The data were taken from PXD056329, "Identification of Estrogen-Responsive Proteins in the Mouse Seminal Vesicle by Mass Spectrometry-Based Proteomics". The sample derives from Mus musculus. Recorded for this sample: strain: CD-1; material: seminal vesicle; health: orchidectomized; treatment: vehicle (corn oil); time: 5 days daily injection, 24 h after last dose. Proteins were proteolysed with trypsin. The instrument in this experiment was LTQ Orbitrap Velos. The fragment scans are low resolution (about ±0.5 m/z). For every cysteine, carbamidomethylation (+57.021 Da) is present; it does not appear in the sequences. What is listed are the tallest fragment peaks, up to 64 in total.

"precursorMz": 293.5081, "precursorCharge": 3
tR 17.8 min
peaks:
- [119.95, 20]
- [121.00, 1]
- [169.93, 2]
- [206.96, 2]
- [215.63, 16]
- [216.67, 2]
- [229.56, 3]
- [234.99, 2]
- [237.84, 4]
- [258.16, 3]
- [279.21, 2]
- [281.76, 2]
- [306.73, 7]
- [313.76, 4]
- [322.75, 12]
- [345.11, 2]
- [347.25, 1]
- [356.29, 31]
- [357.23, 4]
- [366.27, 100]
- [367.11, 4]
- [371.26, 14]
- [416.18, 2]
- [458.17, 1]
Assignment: FSEVLKR [95%]
Mods: none
Formula: C40H67N11O11
Monoisotopic mass: 877.5022 Da
Mass error: +0.4 ppm
Annotation: 416.18: y3 +LKR, 258.16: y4++ +V, 322.75: y5++ +E, 215.63: y5+++, 366.27: y6++ +S, 234.99: b2 +FS, 313.76: y5-H2O++, 119.95: immonium F